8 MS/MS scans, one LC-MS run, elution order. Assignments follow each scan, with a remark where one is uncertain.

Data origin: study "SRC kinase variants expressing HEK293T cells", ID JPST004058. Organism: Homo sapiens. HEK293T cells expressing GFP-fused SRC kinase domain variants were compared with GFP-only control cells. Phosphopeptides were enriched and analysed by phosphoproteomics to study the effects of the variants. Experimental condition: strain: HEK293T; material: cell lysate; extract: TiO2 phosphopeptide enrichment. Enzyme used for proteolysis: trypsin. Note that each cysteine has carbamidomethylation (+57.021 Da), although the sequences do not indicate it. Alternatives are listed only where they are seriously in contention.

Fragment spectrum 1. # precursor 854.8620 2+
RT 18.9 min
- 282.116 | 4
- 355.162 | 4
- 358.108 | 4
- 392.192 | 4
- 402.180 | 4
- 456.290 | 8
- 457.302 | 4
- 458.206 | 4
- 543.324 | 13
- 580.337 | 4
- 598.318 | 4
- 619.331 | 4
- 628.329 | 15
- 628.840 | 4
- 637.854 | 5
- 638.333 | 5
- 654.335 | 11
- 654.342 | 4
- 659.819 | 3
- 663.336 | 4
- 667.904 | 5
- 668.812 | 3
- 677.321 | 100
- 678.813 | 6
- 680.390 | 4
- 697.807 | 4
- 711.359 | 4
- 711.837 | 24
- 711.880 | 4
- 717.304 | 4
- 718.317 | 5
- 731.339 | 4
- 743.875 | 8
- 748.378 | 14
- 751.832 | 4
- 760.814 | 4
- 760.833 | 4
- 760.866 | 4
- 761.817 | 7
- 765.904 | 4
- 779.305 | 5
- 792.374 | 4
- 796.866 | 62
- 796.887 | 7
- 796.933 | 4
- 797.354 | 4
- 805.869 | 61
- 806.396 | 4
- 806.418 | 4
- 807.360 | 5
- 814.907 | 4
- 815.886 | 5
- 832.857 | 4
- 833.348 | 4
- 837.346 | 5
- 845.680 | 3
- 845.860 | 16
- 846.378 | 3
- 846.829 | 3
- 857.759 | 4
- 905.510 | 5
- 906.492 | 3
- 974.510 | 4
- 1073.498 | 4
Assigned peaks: 456.290 -> y4; 543.324 -> y5; 680.390 -> y6; 905.510 -> y8; 677.321 -> y12 2+; 760.814 -> y13 2+; 974.510 -> y9-H3PO4; 628.329 -> y12-H3PO4 2+; 668.812 -> y12-NH3 2+; 711.837 -> y13-H3PO4 2+; 355.162 -> b4-H3PO4; 805.869 -> parent-H3PO4 2+; 845.860 -> parent-H2O 2+
Candidate: TSS(ph)PPSS(ph)PQHSPALR (80%); TSS(ph)PPS(ph)SPQHSPALR (20%)
The site of the modification is ambiguous.
Organism: Homo sapiens

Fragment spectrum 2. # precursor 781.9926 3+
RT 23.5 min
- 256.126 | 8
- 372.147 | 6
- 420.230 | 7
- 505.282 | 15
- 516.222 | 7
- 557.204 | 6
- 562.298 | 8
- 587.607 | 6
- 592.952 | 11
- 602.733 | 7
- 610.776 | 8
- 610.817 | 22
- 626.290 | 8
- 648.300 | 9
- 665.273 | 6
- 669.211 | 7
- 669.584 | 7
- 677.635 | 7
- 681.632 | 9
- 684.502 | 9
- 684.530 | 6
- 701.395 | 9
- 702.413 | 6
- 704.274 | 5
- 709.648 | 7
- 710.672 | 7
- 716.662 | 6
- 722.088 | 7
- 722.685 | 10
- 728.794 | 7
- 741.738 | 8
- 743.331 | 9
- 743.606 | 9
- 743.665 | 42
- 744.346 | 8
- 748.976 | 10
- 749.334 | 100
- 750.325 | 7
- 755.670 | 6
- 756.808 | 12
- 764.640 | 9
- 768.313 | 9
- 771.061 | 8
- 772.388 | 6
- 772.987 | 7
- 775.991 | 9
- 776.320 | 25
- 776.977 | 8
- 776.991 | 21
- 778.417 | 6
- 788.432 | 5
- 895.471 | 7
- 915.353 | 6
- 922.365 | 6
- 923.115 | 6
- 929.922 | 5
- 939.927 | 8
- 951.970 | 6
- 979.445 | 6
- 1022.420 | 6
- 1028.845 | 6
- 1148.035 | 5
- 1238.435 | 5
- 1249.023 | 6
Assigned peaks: 701.395 -> y6; 895.471 -> y8; 562.298 -> y10 2+; 610.817 -> y11 2+; 372.147 -> b4-H3PO4; 1238.435 -> b11-H3PO4; 749.334 -> parent-H3PO4 3+; 775.991 -> parent-H2O 3+; 776.320 -> parent-NH3 3+
Candidate: TNSS(ph)DSERS(ph)PDLGHSTQIPR (25%); T(ph)NSSDSERS(ph)PDLGHSTQIPR (15%); TNS(ph)SDSERS(ph)PDLGHSTQIPR (10%); TNSSDS(ph)ERS(ph)PDLGHSTQIPR (10%)
The site of the modification is ambiguous.

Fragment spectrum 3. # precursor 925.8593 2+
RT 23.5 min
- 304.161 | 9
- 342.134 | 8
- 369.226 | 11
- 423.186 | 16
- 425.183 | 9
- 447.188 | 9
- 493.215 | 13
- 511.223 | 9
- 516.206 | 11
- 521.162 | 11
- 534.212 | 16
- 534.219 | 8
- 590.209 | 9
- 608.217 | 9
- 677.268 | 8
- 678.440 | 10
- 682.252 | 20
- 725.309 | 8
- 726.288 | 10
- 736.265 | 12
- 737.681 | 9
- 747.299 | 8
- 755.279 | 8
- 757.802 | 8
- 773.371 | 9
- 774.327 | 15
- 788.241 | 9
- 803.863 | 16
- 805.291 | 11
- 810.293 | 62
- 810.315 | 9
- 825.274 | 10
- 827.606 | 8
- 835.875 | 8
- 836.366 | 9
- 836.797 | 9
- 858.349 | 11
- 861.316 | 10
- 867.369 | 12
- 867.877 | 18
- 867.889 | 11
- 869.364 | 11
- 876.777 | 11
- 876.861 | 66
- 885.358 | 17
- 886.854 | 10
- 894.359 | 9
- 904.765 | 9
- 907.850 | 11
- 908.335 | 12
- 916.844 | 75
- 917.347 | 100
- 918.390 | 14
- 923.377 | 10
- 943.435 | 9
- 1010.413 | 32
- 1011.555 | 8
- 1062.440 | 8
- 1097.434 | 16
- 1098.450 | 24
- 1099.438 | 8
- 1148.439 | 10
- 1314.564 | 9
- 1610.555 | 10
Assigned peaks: 304.161 -> y2; 534.212 -> y4; 810.293 -> y6; 923.377 -> y7; 1010.413 -> y8; 1097.434 -> y9; 805.291 -> y13 2+; 516.206 -> y4-H2O; 521.162 -> b4-NH3; 736.265 -> b6-H2O; 943.435 -> b9-H3PO4; 876.861 -> parent-H3PO4 2+; 916.844 -> parent-H2O 2+; 917.347 -> parent-NH3 2+
Candidate: QLS(ph)ESESSLEM(ox)DDER (60%); QLSES(ph)ESSLEM(ox)DDER (35%)
The site of the modification is ambiguous.
Organism: Homo sapiens

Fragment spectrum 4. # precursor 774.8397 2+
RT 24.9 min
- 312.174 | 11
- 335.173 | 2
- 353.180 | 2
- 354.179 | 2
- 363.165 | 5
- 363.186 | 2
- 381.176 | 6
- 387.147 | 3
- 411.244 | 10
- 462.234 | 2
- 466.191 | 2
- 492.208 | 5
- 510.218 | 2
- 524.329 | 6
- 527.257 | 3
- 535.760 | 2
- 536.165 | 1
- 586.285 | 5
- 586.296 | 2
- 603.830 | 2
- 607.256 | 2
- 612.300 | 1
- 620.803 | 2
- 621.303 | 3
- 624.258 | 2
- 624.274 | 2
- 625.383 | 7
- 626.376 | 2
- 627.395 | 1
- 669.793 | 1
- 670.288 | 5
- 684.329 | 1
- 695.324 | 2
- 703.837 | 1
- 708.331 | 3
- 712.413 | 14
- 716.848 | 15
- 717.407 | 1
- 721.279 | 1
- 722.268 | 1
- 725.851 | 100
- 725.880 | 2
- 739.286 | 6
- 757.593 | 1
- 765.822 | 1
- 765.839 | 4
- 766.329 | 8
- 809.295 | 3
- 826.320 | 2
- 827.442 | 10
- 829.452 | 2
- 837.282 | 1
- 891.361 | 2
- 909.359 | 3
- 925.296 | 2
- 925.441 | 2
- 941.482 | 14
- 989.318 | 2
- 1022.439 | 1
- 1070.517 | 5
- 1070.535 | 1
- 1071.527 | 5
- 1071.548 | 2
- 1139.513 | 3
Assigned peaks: 312.174 -> y2; 411.244 -> y3; 524.329 -> y4; 625.383 -> y5; 712.413 -> y6; 827.442 -> y7; 941.482 -> y8; 1070.517 -> y9; 535.760 -> y9 2+; 586.285 -> y10 2+; 669.793 -> y11 2+; 837.282 -> b7; 462.234 -> y8-H2O 2+; 527.257 -> y9-NH3 2+; 620.803 -> y11-H3PO4 2+; 381.176 -> b4-H3PO4; 510.218 -> b5-H3PO4; 624.258 -> b6-H3PO4; 739.286 -> b7-H3PO4; 826.320 -> b8-H3PO4; 1139.513 -> b11-H3PO4; 725.851 -> parent-H3PO4 2+; 765.839 -> parent-H2O 2+; 766.329 -> parent-NH3 2+; 621.303 -> y11-H3PO4 2+ iso1; 1071.527 -> y9 iso1
Candidate: (pyro)-QVS(ph)TENDSTLVHR (90%); (pyro)-QVST(ph)ENDSTLVHR (5%)
The site of the modification is ambiguous.
Mods: cyclisation to pyroglutamate on the N-terminus and phosphorylation on S3
Error: +2.0 ppm
Share of listed intensity explained: 72%
Cleavages seen: 10 of 12
Organism: Homo sapiens

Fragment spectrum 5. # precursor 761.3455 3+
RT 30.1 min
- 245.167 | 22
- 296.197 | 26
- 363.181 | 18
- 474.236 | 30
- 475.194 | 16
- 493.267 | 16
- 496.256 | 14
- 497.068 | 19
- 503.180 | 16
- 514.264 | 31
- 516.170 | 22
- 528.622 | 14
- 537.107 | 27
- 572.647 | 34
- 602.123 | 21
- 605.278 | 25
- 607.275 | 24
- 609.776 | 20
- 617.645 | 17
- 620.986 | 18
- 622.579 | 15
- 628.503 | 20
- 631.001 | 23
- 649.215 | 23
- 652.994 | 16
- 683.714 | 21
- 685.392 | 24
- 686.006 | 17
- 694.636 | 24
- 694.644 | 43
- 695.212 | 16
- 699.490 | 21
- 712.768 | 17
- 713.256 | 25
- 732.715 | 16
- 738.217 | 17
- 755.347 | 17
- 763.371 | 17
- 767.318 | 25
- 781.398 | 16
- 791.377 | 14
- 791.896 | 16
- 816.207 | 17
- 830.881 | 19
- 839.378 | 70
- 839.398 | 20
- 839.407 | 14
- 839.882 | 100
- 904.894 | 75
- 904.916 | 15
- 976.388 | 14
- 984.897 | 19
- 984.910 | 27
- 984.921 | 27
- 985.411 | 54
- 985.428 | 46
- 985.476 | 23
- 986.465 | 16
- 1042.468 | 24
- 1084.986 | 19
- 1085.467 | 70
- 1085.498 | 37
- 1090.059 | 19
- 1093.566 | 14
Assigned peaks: 363.181 -> y3; 685.392 -> y6; 839.378 -> y14 2+; 904.894 -> y15 2+; 984.910 -> y16 2+; 694.636 -> y17 3+; 474.236 -> b4; 605.278 -> b5; 609.776 -> y10-H2O 2+; 976.388 -> y16-NH3 2+; 296.197 -> b3-H2O; 755.347 -> parent-H2O 3+; 839.882 -> y14 2+ iso1; 985.411 -> y16 2+ iso1
Candidate: ISLCMPESQQQNT(ph)PPKSEK (85%)
Mods: phosphorylation on T13
Error: +1.2 ppm
Share of listed intensity explained: 33%
Cleavages seen: 6 of 18
Organism: Homo sapiens

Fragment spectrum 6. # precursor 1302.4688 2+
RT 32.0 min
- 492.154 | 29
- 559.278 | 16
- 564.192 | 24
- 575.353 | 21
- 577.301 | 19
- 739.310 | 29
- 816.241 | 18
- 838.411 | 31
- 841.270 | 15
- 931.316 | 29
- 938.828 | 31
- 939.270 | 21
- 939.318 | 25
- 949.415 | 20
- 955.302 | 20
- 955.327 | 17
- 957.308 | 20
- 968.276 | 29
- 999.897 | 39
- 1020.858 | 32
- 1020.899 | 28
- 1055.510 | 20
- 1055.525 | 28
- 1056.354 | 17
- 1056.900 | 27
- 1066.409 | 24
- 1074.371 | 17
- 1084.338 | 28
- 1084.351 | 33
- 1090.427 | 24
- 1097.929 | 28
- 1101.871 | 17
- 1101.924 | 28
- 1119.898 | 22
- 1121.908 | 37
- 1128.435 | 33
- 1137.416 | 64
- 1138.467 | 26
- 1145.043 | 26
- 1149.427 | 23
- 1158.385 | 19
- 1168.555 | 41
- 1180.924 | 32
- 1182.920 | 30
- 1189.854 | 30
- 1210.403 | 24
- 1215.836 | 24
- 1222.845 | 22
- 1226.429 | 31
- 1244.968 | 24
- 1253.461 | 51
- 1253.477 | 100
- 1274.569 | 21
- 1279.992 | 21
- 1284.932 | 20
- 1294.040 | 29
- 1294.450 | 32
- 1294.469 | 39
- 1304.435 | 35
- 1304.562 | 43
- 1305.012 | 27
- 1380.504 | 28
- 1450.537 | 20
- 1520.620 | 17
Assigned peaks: 949.415 -> y8; 1056.900 -> y18 2+; 1244.968 -> y21 2+; 955.302 -> b8; 1084.351 -> b9; 1226.429 -> b11; 559.278 -> y5-NH3; 1056.354 -> a9; 1253.477 -> parent-H3PO4 2+
Candidate: DESCYDNAEAAFS(ph)DDEEDLNSK (85%)
Mods: phosphorylation on S13
Error: +2.4 ppm
Share of listed intensity explained: 16%
Cleavages seen: 6 of 21
Organism: Homo sapiens

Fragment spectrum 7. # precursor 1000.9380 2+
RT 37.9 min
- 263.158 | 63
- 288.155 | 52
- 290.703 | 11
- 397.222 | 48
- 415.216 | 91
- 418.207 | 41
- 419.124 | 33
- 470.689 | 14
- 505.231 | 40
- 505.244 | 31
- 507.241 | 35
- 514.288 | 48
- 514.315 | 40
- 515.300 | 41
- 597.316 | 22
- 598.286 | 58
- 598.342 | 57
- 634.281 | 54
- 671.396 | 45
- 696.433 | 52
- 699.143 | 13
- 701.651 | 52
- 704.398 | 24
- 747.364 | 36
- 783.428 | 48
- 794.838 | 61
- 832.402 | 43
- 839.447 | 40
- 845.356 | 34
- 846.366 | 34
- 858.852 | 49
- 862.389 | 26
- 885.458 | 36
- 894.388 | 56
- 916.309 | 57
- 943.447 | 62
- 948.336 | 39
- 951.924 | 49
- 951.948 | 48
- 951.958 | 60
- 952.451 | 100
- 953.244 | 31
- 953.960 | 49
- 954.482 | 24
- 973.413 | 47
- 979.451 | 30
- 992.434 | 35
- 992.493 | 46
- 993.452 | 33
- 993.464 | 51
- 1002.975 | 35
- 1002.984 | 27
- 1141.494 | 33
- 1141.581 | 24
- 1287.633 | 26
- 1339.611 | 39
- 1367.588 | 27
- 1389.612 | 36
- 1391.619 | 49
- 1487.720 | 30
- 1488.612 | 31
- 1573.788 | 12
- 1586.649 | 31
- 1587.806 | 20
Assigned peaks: 418.207 -> y3; 505.231 -> y4; 634.281 -> y5; 747.364 -> y6; 862.389 -> y7; 1586.649 -> y13; 415.216 -> b4; 514.288 -> b5; 1367.588 -> b12; 845.356 -> y7-NH3; 973.413 -> y8-H2O; 1389.612 -> y12-H3PO4; 783.428 -> b8-H3PO4; 951.948 -> parent-H3PO4 2+; 992.434 -> parent-NH3 2+; 846.366 -> y7-NH3 iso1; 952.451 -> parent-H3PO4 2+ iso1
Candidate: VDSLVSLS(ph)EEDLESDQR (65%); VDSLVS(ph)LSEEDLESDQR (35%)
The site of the modification is ambiguous.
Organism: Homo sapiens

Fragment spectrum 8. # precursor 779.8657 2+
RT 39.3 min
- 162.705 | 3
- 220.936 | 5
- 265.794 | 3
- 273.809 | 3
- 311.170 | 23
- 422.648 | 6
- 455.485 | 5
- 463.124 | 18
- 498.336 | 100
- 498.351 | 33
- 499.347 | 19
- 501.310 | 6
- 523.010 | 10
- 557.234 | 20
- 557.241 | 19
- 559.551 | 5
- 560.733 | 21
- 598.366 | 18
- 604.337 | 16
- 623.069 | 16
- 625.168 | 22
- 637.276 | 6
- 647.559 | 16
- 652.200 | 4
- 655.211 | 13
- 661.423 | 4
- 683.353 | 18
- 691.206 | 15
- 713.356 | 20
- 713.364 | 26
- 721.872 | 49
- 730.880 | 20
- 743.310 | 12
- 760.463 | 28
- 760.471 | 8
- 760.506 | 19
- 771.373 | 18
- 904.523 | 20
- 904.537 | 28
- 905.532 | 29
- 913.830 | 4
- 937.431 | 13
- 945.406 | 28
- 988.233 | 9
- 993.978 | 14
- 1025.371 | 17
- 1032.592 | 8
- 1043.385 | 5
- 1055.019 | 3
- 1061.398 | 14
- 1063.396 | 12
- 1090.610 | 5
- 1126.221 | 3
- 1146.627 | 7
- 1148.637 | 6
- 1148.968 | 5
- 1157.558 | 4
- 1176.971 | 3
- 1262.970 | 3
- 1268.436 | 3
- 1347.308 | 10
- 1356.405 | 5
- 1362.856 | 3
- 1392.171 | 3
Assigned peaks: 498.336 -> y4; 760.471 -> y6; 904.523 -> y8; 1032.592 -> y9; 1146.627 -> y11; 655.211 -> b7; 1061.398 -> b11; 557.234 -> b7-H3PO4; 1043.385 -> b11-H2O; 730.880 -> parent-H3PO4 2+
Candidate: S(ph)SSAGGQGSYVPLLR (50%); SSS(ph)AGGQGSYVPLLR (25%); SS(ph)SAGGQGSYVPLLR (15%)
The site of the modification is ambiguous.
Organism: Homo sapiens